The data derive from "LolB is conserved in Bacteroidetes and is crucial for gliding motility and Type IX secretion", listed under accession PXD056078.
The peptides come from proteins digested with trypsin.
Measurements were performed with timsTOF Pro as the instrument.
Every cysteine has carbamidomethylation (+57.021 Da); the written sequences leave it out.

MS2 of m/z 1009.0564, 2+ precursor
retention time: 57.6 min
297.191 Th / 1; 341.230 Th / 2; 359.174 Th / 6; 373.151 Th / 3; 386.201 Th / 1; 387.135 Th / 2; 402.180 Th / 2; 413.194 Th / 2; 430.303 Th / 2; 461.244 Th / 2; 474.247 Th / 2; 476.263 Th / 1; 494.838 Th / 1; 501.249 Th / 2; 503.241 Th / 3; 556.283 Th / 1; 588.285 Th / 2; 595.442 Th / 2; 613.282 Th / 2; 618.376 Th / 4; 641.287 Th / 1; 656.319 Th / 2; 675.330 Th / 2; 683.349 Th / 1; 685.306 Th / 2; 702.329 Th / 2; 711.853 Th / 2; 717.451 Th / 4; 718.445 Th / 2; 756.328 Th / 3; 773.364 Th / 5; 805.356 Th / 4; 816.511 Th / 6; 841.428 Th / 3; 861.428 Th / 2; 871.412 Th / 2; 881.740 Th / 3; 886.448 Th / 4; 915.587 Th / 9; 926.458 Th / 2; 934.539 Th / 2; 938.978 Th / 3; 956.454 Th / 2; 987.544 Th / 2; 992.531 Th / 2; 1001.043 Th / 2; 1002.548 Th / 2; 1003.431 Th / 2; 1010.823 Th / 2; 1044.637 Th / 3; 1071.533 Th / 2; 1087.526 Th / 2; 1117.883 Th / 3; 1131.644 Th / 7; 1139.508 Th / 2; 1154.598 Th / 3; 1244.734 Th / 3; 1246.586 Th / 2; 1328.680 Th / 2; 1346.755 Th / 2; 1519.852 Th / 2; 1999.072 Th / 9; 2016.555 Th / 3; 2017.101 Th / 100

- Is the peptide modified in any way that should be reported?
  None.

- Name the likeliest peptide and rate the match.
  MQVAASNALSEVVVTSLGIK
Match confidence: 99%

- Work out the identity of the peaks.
  359.174 b3 | 386.201 int. SNAL | 430.303 y4 | 501.249 b5 | 588.285 b6 | 618.376 y6 | 685.306 b7-NH3 | 702.329 b7 | 717.451 y7 | 756.328 b8-NH3 | 773.364 b8 | 816.511 y8 | 886.448 b9 | 915.587 y9 | 934.539 y19-H2O++ | 956.454 b10-NH3 | 1044.637 y10 | 1131.644 y11 | 1244.734 y12 | 2017.101 precursor